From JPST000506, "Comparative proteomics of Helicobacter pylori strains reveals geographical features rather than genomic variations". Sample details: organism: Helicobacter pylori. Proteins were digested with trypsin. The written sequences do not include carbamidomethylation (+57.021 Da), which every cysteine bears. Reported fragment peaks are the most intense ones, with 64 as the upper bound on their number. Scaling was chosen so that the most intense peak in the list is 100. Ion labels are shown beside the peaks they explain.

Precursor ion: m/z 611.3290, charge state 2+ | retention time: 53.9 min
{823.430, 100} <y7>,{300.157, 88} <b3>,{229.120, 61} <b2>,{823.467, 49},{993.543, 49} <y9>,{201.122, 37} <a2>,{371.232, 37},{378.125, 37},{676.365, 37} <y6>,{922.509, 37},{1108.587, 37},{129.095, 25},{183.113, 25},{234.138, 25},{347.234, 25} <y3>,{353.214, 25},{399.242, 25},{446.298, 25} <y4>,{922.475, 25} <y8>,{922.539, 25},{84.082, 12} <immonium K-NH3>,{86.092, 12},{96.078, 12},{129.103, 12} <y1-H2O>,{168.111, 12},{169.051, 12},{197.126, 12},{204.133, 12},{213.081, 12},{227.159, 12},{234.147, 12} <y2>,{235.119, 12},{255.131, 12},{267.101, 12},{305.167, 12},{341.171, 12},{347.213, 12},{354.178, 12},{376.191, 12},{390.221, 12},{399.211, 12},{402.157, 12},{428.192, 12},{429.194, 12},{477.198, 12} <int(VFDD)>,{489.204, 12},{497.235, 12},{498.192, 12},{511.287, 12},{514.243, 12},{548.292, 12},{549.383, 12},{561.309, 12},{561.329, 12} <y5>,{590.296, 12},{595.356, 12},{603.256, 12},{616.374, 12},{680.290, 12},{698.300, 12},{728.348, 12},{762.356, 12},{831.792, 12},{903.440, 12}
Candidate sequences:
1. LDAVFDDVLSK: very strong
Chemical formula: C55H88N12O19
Precursor error: +11.9 ppm
Matched intensity: 38%
Bond coverage: 8 of 10
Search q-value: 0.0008
Protein: ATP synthase gamma chain (atpG, P56082)
Protein positions: 49-59
Neutral mass: 1220.643 Da